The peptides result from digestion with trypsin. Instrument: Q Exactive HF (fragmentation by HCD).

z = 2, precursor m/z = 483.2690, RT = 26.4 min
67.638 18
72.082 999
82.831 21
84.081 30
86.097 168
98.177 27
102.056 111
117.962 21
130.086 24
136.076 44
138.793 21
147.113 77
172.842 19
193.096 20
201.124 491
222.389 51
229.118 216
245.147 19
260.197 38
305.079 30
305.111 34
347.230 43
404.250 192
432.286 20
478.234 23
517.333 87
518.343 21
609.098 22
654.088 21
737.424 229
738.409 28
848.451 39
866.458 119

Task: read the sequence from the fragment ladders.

Converting the precursor at m/z 483.2690 (2+) to neutral mass gives 964.523 Da.

y series (read from the C-terminus; start 19.018, water plus a proton):
y1 147.113: +128.095 = K
y2 260.197: +113.084 = L/I
y3 347.230: +87.033 = S
y4 404.250: +57.020 = G
y5 517.333: +113.083 = L/I
y7 737.424: +220.091 = maybe G + Y; order not shown
y8 866.458: +129.034 = E
Going from the last y ion to the whole peptide (MH+): 99.07 = V

Sequence with mass gaps: VE<gap 220.091>LGSLK. L is written for L/I.

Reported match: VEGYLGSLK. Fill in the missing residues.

The gap of 220.091 is GY, calculated 220.085.
Its calculated mass is 964.523 Da, and the precursor gives 964.523.

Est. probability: 0.99
Marked peaks:
147.113  y1
260.197  y2
347.230  y3
404.250  y4
517.333  y5
737.424  y7
866.458  y8
229.118  b2
130.086  y1-NH3
848.451  y8-H2O
201.124  a2
72.082  Imm-V
84.081  Imm-K-NH3
86.097  Imm-L/I
102.056  Imm-E
136.076  Imm-Y